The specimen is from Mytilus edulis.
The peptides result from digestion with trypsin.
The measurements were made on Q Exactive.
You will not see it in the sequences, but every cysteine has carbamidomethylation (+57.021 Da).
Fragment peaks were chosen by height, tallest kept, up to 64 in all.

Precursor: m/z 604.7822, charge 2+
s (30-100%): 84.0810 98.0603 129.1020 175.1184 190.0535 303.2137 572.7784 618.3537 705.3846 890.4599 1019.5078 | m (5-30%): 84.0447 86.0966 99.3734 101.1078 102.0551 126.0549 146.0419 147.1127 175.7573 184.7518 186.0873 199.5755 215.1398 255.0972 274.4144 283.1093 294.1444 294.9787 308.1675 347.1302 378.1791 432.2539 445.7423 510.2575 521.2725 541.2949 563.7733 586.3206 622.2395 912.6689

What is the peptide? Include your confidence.
* [+42.0106]-M[+15.9949]EGQSSVEKR, probability 99%

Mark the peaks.
84.0447 → E-H2O immonium
84.0810 → K-NH3 immonium
101.1078 → K immonium
102.0551 → E immonium
175.1184 → y1
186.0873 → int GQ
190.0535 → b1
255.0972 → b2-CH4SO
303.2137 → y2
432.2539 → y3
445.7423 → y8^2+
510.2575 → y9^2+
572.7784 → p-CH4SO^2+
618.3537 → y5
705.3846 → y6
890.4599 → y8
1019.5078 → y9

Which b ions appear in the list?
b1.